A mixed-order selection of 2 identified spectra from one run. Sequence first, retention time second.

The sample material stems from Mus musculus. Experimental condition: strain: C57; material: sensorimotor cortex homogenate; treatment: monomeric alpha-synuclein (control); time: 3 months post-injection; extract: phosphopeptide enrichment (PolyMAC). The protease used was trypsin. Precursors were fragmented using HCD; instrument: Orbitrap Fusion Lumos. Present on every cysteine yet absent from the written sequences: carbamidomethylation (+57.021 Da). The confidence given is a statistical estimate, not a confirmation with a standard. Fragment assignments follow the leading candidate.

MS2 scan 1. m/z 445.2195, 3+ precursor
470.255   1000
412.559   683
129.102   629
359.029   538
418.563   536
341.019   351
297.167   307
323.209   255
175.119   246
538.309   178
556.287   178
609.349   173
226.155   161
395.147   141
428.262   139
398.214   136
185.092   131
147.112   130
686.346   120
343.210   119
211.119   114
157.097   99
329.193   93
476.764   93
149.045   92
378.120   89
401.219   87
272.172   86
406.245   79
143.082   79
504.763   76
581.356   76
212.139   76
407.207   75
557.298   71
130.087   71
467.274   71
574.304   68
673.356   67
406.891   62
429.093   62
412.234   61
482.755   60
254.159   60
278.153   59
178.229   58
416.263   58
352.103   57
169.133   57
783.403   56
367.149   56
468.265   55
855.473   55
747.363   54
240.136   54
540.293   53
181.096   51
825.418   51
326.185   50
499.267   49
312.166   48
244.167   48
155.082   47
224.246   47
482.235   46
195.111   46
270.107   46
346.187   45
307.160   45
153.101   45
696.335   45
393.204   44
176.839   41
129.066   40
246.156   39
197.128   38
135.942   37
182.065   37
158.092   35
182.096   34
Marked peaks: 158.09 [y1-NH3], 175.12 [y1], 211.12 [b2-NH3], 254.16 [y2-H2O], 272.17 [y2], 297.17 [b3-H3PO4], 312.17 [y3-NH3], 329.19 [y3], 367.15 [a3], 378.12 [b3-NH3], 395.15 [b3], 412.56 [p-H3PO4^3], 428.26 [y4], 470.26 [y8^2], 482.76 [b9-H3PO4^2], 504.76 [y9-H3PO4^2], 557.30 [y5], 686.35 [y6], 825.42 [y7-NH3]
Rank 1: ARS(+79.97)PREEVGPR
Probability: 99%
RT: 12.2 min

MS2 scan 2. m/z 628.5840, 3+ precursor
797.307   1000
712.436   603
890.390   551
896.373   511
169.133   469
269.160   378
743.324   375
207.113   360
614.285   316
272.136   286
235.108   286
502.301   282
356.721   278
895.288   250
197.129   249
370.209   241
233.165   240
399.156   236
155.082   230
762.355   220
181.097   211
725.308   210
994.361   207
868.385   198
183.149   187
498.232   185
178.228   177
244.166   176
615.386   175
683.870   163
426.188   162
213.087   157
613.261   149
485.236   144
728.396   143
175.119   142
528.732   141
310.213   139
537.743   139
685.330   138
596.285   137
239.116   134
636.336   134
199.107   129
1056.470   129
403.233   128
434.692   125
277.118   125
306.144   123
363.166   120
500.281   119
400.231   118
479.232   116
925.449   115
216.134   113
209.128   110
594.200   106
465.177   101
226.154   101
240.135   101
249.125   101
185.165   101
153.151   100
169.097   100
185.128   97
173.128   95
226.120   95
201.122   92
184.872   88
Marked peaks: 269.16 [y2], 272.14 [b2], 363.17 [y6-H2O^2], 370.21 [y3], 399.16 [b7-H3PO4^2], 485.24 [y4], 498.23 [b4], 613.26 [b5], 614.29 [y5], 725.31 [y6-H2O], 743.32 [y6], 797.31 [b7-H3PO4], 890.39 [y7], 895.29 [b7], 896.37 [b8-H3PO4], 994.36 [b8]
Rank 1: RDPEDS(+79.97)DVFEEDTHL
Probability: 99%
RT: 59.9 min